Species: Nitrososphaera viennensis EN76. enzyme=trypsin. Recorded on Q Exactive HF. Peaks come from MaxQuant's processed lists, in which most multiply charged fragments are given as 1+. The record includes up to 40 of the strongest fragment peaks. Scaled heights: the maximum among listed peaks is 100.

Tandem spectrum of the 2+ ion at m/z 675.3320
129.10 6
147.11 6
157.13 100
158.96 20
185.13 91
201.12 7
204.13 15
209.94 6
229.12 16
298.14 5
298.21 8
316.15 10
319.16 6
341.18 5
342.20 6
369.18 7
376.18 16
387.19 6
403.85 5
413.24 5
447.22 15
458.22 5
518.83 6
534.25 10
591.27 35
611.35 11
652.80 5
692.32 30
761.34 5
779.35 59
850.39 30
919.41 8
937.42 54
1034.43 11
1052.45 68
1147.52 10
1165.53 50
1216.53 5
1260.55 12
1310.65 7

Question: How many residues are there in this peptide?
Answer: Peptide length = 15 residues.

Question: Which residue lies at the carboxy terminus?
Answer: It is lysine (K).

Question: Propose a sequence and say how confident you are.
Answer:
#1 AILDSASTGSAGDGK (very strong, 99%)

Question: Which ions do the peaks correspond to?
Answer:
m/z 147.11: y1+
m/z 204.13: y2+
m/z 319.16: y3+
m/z 376.18: y4+
m/z 447.22: y5+
m/z 534.25: y6+
m/z 591.27: y7+
m/z 692.32: y8+
m/z 779.35: y9+
m/z 850.39: y10+
m/z 937.42: y11+
m/z 1052.45: y12+
m/z 1165.53: y13+
m/z 185.13: b2+
m/z 298.21: b3+
m/z 413.24: b4+
m/z 129.10: y1-H2O+
m/z 761.34: y9-H2O+
m/z 919.41: y11-H2O+
m/z 1034.43: y12-H2O+
m/z 1147.52: y13-H2O+
m/z 157.13: a2+
m/z 201.12: internal LD-CO
m/z 229.12: internal LD
m/z 298.14: internal LDS-H2O
m/z 316.15: internal LDS
m/z 342.20: internal ILD
m/z 387.19: internal LDSA